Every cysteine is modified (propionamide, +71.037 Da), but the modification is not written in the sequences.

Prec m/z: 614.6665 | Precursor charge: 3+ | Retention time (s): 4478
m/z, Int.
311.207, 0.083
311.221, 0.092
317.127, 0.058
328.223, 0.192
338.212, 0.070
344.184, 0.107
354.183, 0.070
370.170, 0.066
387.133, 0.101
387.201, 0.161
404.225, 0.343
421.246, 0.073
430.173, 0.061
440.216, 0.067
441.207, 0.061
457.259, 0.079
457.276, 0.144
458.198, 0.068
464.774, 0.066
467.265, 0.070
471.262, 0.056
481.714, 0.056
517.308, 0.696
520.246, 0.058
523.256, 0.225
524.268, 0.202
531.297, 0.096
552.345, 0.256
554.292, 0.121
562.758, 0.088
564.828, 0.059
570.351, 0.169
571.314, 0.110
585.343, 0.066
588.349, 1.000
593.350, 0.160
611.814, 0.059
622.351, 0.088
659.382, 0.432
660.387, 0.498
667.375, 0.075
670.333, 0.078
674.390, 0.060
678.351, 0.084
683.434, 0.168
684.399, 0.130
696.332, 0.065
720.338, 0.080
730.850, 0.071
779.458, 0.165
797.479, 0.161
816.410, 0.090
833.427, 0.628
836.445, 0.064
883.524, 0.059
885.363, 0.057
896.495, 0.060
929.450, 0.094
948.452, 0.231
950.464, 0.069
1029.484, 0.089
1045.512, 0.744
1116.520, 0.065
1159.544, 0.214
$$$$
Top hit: LITIEINPDCAAITQR [0.99]
Modified residues: only the fixed ones; Chemical formula: C79H136N22O26S; Calculated monoisotopic mass: 1840.9717 Da; Bonds covered: 10 of 15; From protein: Catechol O-methyltransferase (COMT, P21964); Position in protein: 136-151; Organism: Homo sapiens; Precursor neutral mass: 1840.978 Da
Identified fragments:
- y5, 588.349
- y9, 1045.512
- y4, 517.308
- y7, 833.427
- y6, 659.382
- y3, 404.225
- b5-18, 552.345
- y8, 948.452
- y9(2+), 523.256
- y10, 1159.544
- b3, 328.223
- b5, 570.351
- b6, 683.434
- b7-18, 779.458
- y3-17, 387.201
- b7, 797.479
- y5-17, 571.314
- int. TIE, 344.184
- int. PDC, 387.133
- y7-17, 816.410
- int. INPD, 440.216
- int. CAA, 317.127

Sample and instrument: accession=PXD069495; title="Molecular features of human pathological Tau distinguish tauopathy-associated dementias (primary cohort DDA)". The sample was taken from Homo sapiens. Experimental condition: material: cerebral cortex; clinical group: Alzheimer disease; extract: sarkosyl-insoluble fraction. The sample was digested using trypsin. Data acquired on timsTOF Pro.